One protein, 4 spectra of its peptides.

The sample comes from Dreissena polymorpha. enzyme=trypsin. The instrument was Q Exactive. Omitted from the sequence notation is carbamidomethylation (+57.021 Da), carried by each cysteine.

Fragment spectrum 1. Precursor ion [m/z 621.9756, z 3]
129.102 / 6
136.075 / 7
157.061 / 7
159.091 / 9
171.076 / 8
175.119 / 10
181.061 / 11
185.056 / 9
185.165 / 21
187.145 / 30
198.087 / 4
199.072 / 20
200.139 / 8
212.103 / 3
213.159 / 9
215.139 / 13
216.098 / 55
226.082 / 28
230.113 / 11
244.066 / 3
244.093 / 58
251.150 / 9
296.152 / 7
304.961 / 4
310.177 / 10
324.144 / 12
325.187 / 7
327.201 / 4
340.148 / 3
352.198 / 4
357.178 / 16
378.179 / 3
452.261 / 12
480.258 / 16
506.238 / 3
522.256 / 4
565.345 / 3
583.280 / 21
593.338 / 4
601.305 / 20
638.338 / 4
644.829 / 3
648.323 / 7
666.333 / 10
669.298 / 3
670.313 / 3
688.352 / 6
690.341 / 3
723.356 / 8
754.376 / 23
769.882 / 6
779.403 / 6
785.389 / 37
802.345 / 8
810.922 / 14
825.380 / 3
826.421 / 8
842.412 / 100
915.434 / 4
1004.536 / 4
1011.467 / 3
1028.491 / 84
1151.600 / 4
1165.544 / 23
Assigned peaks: y1 (175.119); y5 (601.305); y7 (785.389); y8 (842.412); y9 (1028.491); y10 (1165.544); y10(2+) (583.280); y12(2+) (690.341); y14(2+) (754.376); y15(2+) (810.922); b2 (244.093); b3 (357.178); y8-NH3 (825.380); y9-NH3 (1011.467); y9-NH3(2+) (506.238); b2-H2O (226.082); b3-NH3 (340.148); a2 (216.098); internal TL-CO (187.145); internal GAT-H2O (212.103); internal TL (215.139); internal GAT (230.113); internal LH (251.150); internal HW-CO (296.152); internal HW (324.144); internal TLH (352.198); Imm-W (159.091)
Proposed sequence: NEIGATLHWGPSPSQNR, probability 99%

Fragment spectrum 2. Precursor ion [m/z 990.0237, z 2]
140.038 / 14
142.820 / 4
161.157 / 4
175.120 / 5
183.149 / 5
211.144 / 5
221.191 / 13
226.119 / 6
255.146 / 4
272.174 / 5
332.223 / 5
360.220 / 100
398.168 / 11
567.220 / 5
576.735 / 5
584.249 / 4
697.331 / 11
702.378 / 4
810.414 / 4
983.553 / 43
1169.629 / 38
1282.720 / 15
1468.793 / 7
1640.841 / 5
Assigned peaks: y1 (175.120); y2 (272.174); y5 (702.378); y8 (983.553); y9 (1169.629); y10 (1282.720); y11 (1468.793); y13 (1640.841); b2 (211.144); b6 (697.331); b7 (810.414); y2-NH3 (255.146); a2 (183.149); internal PQ (226.119); internal PQGD (398.168); internal PQGDW (584.249)
Proposed sequence: IPQGDWIWPAIWMLPR, probability 99%

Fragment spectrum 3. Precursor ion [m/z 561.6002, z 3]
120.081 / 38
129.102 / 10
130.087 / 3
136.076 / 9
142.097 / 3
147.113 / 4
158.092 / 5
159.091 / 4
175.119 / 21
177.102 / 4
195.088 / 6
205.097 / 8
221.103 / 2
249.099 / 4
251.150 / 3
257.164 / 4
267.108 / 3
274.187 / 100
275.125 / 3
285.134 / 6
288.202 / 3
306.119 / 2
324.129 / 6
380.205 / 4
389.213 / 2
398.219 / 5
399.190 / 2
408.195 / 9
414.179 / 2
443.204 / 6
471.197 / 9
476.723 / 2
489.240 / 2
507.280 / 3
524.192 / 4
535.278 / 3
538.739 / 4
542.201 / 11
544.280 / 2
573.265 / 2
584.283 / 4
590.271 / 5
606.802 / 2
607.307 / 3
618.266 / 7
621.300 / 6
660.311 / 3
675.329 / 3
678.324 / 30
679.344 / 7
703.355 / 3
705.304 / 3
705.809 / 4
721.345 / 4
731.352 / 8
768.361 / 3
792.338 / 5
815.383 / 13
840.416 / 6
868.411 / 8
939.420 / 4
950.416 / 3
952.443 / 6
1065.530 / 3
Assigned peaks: y1 (175.119); y2 (274.187); y3 (389.213); y5 (621.300); y6 (678.324); y7 (815.383); y7(2+) (408.195); y8 (952.443); y8(2+) (476.723); y9 (1065.530); y10(2+) (606.802); y11(2+) (675.329); y13(2+) (768.361); b2 (205.097); b4 (471.197); b5 (618.266); b6 (731.352); b7 (868.411); b12(2+) (705.304); y1-NH3 (158.092); y2-NH3 (257.164); y6-H2O (660.311); y7-H2O(2+) (399.190); b10-H2O(2+) (573.265); a2 (177.102); a4 (443.204); a5 (590.271); a6 (703.355); a7 (840.416); internal HG (195.088); internal EH-H2O (249.099); internal LH (251.150); internal EH (267.108); internal HH (275.125); internal HF (285.134); internal GEH-H2O (306.119); internal GEH (324.129); internal HFL (398.219); internal EHF (414.179); internal HFLH (535.278); Imm-F (120.081); y10(2+) 13C (607.307); b12(2+) 13C (705.809)
Proposed sequence: FGEHFLHHGTMDVR, probability 99%

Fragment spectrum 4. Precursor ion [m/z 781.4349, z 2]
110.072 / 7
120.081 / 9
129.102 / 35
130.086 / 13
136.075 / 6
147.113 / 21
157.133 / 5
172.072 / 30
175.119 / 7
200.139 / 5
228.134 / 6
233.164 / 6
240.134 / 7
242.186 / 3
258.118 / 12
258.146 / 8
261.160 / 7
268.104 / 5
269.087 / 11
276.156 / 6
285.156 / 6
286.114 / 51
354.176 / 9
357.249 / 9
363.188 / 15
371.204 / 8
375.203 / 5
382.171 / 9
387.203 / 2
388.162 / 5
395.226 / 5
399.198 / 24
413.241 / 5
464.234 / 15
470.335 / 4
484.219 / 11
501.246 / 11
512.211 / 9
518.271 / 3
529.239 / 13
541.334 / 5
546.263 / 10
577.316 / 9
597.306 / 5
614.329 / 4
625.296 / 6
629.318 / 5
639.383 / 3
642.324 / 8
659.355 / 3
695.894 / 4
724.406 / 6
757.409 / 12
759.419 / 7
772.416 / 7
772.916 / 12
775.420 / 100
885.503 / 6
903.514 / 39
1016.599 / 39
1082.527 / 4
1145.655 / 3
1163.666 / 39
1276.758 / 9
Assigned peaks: y1 (147.113); y2 (276.156); y3 (363.188); y4 (464.234); y5 (577.316); y7 (775.420); y8 (903.514); y9 (1016.599); y10 (1163.666); y11 (1276.758); y12(2+) (695.894); y13(2+) (724.406); b2 (172.072); b3 (286.114); b4 (399.198); b5 (546.263); b6 (659.355); y1-H2O (129.102); y1-NH3 (130.086); y2-H2O (258.146); y7-H2O (757.409); y8-H2O (885.503); y10-H2O (1145.655); b3-H2O (268.104); b3-NH3 (269.087); b4-NH3 (382.171); b5-NH3 (529.239); b6-NH3 (642.324); a3 (258.118); a4 (371.204); a5 (518.271); parent-NH3(2+) (772.916); internal NL-CO (200.139); internal NL (228.134); internal LF-CO (233.164); internal LK (242.186); internal LF (261.160); internal GNL (285.156); internal NLF (375.203); internal PTLT (413.241); Imm-F (120.081)
Proposed sequence: NGNLFLKPTLTSEK, probability 99%

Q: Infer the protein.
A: GH16 domain-containing protein (DPMN_188878, A0A9D4DRI8).

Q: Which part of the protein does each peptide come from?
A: NGNLFLKPTLTSEK (193-206), FGEHFLHHGTMDVR (207-220), IPQGDWIWPAIWMLPR (268-283), NEIGATLHWGPSPSQNR (318-334).

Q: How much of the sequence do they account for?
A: Out of 473 residues, 61; that is 13%.